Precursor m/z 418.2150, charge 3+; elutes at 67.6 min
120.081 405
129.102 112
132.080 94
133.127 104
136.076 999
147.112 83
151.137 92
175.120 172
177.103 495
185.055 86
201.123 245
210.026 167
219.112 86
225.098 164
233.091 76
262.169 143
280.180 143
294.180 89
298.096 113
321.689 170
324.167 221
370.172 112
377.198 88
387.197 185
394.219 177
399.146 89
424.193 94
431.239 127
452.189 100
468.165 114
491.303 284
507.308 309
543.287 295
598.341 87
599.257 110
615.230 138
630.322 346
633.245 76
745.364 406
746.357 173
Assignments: [(120.081, "F immonium"), (507.308, "y4"), (394.219, "y3"), (262.169, "y2-18"), (280.180, "y2"), (615.230, "b5-18"), (468.165, "b4-18"), (133.127, "y1-18"), (132.080, "y2-17^2"), (151.137, "y1"), (399.146, "b3"), (377.198, "y3-17"), (633.245, "b5")]
Best hit: TC[Carbamidomethyl]HSFIINEK[Label:2H(4)] - very strong, 99%
Modified residues: carbamidomethylation on C2 and a SILAC label on K10
Chemical formula: C54H81[2H]4N15O17S
Explained intensity: 26%
Bonds covered: 6 of 9
Observed mass: 1251.623 Da

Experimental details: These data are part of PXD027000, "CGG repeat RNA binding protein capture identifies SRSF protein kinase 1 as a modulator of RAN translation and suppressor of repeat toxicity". The sample originates from Homo sapiens. The sample: strain: HEK293T; material: cells; extract: FLAG pull-down of PP7-tagged RNA. The protease here was trypsin. The measurements used Orbitrap Fusion as the mass spectrometer and HCD for fragmentation.